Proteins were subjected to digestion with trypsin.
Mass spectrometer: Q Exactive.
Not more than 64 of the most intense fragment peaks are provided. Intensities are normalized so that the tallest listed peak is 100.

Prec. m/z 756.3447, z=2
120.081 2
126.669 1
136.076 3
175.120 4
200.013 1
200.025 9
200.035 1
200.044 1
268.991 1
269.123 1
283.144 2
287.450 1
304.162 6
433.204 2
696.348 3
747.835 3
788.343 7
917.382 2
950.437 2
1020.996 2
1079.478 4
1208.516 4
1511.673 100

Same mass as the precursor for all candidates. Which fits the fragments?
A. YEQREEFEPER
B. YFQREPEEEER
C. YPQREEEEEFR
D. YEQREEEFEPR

Select B (YFQREPEEEER). Number of matched b and y ions: 3 for A, 8 for B, 1 for C and 1 for D.

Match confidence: 0.99
Explained peaks: y(1)+ = 175.120 | y(2)+ = 304.162 | y(3)+ = 433.204 | y(6)+ = 788.343 | y(7)+ = 917.382 | b(7)+ = 950.437 | b(8)+ = 1079.478 | b(9)+ = 1208.516 | a(2)+ = 283.144 | precursor-NH3++ = 747.835 | precursor+ = 1511.673 | immonium F = 120.081 | immonium Y = 136.076